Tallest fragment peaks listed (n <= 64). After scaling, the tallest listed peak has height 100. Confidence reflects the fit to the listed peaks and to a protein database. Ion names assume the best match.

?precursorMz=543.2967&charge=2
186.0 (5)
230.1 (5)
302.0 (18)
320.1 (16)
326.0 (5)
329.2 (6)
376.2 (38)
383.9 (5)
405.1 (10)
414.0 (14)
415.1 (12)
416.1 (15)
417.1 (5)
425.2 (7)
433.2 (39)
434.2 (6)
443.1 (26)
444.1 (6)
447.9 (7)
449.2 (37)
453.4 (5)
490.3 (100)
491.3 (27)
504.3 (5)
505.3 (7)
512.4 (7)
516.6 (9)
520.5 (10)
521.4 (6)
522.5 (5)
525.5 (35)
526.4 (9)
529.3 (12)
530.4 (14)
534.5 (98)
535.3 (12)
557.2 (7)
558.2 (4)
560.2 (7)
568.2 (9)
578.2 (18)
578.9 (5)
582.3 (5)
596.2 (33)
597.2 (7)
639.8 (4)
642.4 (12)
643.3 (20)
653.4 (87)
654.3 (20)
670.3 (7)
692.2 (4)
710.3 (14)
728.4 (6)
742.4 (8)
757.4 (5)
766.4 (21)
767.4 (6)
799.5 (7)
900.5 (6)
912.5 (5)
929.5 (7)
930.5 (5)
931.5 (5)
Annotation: y1 +K[+229.1629] = 376.2, y2 +N = 490.3, y3 +Y = 653.4, y4 +L = 766.4, y5++ +M = 449.2, b3 +STM = 320.1, b4 +L = 433.2, b5 +Y = 596.2, b6 +N = 710.3, b3-H2O = 302.0, b5-H2O = 578.2, b6-H2O = 692.2, a5 = 568.2, parent-H2O++ = 534.5, b4 iso1 = 434.2, y2 iso1 = 491.3, b5 iso1 = 597.2, y3 iso1 = 654.3, y4 iso1 = 767.4
Top candidate: STMLYNK[+229.1629] (very high)
Formula: C45[13C]4H81N10[15N]O14S | Calculated monoisotopic mass: 1084.5790 Da | Precursor error: -0.1 ppm | Explained intensity: 61% | Source protein: PC4 and SFRS1-interacting protein (PSIP1, O75475) | Residues: 416-422 | Taxon: Homo sapiens | Observed mass: 1084.579 Da | Residues whose order the peaks leave open: S1-T2

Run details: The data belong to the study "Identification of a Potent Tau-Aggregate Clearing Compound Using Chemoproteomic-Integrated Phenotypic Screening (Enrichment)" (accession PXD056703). Species sampled: Homo sapiens. The peptides result from digestion with trypsin. MS/MS on Orbitrap Fusion Lumos, fragmentation by CID. Fragment m/z values are accurate only to about 0.5.